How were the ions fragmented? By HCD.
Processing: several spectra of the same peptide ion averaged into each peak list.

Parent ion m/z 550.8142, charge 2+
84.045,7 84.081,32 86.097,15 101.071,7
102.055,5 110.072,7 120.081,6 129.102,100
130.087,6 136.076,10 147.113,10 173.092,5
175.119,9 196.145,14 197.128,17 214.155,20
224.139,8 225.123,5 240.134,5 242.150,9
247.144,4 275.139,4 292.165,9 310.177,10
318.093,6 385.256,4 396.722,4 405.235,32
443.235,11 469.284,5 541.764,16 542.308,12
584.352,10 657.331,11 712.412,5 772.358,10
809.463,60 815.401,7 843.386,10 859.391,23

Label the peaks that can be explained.
175.119 is y(1) +R, 385.256 is y(3) +PL, 584.352 is y(5) +AQ, 712.412 is y(6) +Q, 809.463 is y(7) +P, 405.235 is y(7)++, 469.284 is y(8)++ +K, 292.165 is b(2) +YK, 396.722 is y(7)-NH3++, 275.139 is b(2)-NH3, 84.045 is imm(Q-NH3), 84.081 is imm(K-NH3), 86.097 is imm(L/I), 101.071 is imm(Q), 136.076 is imm(Y)

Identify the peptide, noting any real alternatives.
YKPQAQPLR
Match probability: 99%

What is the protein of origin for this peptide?
DNA replication terminus site-binding protein (tus, P16525), residues 289 to 297.

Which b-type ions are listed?
b2.

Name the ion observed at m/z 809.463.
m/z 809.463 is identified as y(7), representing the last 7 residues (PQAQPLR), charge 1+.